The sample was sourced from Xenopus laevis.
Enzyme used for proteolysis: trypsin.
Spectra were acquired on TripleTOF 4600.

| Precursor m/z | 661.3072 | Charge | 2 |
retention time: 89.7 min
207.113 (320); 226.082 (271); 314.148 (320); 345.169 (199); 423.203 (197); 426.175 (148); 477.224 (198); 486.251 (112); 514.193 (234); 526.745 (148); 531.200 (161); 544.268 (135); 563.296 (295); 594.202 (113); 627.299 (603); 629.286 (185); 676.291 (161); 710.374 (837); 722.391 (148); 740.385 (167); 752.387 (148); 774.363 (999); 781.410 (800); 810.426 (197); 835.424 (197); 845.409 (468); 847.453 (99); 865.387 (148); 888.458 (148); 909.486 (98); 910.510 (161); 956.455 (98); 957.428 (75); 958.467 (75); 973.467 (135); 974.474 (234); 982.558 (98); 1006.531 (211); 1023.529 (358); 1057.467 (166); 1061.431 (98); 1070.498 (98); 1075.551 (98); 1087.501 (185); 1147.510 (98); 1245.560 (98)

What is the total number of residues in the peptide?
It has 11 residues.

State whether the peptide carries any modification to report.
Yes, it is modified: oxidation on M9.

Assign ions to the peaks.
y3 +M(+15.99)TR 423.203, y5 +GF 627.299, y5^2+ 314.148, y6 +F 774.363, y7 +A 845.409, y8 +Q 973.467, y9 +N 1087.501, b10 1147.510, y5-64 563.296, y7-64 781.410, y8-17 956.455, y9-17 1070.498, a2 207.113

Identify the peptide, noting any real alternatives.
SFNQAFGFM(+15.99)TR
Chance of being right: 0.99

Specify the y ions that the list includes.
y3, y5, y6, y7, y8 and y9.

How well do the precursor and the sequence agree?
From the calculated m/z, 661.3033, an error of +5.9 ppm follows.